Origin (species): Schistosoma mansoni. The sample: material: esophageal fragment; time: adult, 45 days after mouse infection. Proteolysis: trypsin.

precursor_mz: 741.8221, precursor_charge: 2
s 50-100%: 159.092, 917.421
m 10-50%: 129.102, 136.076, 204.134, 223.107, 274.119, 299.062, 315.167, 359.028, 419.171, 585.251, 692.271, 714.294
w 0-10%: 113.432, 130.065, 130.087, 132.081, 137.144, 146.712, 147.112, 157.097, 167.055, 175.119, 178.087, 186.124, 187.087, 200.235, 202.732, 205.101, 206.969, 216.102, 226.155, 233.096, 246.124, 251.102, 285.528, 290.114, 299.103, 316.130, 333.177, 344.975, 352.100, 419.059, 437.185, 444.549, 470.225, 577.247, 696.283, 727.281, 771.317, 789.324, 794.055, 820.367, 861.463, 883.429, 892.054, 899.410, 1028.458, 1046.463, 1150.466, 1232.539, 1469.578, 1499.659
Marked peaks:
ion	m/z
y1-H2O	129.10
y1-NH3	130.09
imm Y	136.08
y1	147.11
imm W	159.09
y2-H2O	186.12
y2	204.13
a2	223.11
int. PK	226.16
int. SW-CO	246.12
b2	251.10
int. SW	274.12
y3-H2O	315.17
int. WE	316.13
y3	333.18
b3-H2O	419.17
b3	437.19
int. EPKD	470.23
y5	577.25
int. PKDED	585.25
y6	692.27
int. PKDEDE	714.29
y7	820.37
y8-H2O	899.41
y8	917.42
y9-H2O	1028.46
y9	1046.46
b9	1150.47
y10	1232.54
Assignment: YSWEPKDEDEGK
Posterior probability: 99%
Modifications: none; Intensity explained: 76%; Bonds covered: 9 of 11